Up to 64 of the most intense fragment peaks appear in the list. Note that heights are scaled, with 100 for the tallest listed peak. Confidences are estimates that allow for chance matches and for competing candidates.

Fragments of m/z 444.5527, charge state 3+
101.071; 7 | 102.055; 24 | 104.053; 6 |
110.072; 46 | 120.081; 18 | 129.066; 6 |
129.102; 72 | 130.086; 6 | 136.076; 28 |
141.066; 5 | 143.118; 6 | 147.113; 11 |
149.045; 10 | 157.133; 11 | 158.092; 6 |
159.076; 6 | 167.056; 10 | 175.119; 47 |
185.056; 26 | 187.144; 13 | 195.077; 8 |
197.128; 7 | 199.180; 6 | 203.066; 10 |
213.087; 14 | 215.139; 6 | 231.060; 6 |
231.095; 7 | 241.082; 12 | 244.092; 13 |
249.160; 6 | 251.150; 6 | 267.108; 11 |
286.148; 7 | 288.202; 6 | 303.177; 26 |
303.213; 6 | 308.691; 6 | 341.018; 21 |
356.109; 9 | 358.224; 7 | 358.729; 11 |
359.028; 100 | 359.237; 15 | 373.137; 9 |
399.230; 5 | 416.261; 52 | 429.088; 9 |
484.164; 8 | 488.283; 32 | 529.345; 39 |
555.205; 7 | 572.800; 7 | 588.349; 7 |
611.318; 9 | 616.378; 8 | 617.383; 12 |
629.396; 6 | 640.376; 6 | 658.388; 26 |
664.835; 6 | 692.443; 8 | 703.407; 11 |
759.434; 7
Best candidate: EEDQATEILQR
Match probability: 99%
Chemical formula: C54H90N16O23 | Taxon: Mus musculus | Precursor neutral mass: 1330.636 Da | Order not shown by the fragments: E1-A5
Fragment matches: y1+ = 175.119, y2+ = 303.177, y3+ = 416.261, y4+ = 529.345, y5+ = 658.388, y6+ = 759.434, y1-NH3+ = 158.092, y2-NH3+ = 286.148, y5-H2O+ = 640.376, b2-H2O+ = 241.082, b3-H2O+ = 356.109, b4-H2O+ = 484.164, b5-H2O+ = 555.205, a1+ = 102.055, a2+ = 231.095, EDQ internal = 373.137, imm(Q) = 101.071

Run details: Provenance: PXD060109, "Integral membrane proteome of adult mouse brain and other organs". Organism of origin: Mus musculus. Label-free quantitative proteomics of integral membrane fractions from brain and other organs of adult wild-type mice, used to compare the abundance of calcium transport systems (PMCA, NCX, SERCA) across tissues. There is one run per tissue. Digestion protease: trypsin.